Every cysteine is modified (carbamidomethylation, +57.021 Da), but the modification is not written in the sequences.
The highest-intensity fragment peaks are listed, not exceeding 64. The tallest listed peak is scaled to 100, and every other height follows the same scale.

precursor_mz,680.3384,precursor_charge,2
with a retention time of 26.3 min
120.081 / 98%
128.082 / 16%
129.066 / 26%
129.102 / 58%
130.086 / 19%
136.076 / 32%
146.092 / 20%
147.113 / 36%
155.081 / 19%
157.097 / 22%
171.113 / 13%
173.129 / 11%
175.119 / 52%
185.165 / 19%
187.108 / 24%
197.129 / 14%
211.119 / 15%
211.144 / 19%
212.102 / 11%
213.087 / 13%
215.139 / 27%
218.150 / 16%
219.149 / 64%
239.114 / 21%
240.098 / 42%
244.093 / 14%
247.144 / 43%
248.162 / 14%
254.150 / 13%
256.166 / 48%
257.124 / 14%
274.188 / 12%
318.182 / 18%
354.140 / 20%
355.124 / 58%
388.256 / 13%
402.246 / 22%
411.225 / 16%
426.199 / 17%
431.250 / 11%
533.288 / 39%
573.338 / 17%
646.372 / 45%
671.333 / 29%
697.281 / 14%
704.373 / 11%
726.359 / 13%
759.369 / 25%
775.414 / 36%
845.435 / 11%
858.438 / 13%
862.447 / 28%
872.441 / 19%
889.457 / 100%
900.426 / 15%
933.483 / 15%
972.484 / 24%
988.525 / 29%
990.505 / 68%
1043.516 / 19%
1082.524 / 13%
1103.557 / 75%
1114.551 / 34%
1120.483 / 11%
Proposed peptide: QQDVNELMQVR, probability 99%
Mods: none | Theoretical neutral mass: 1358.6612 Da | Precursor error: +0.7 ppm | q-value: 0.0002 | Neutral mass: 1358.662 Da
Assignments:
175.119 → y1
239.114 → b2-H2O
240.098 → b2-NH3
257.124 → b2
274.188 → y2
354.140 → b3-H2O
355.124 → b3-NH3
402.246 → y3
533.288 → y4
646.372 → y5
671.333 → parent-H2O(2+)
697.281 → b6-NH3
775.414 → y6
889.457 → y7
988.525 → y8
1103.557 → y9

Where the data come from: Digestion enzyme: trypsin. MS instrument: Q Exactive HF | fragmentation: HCD.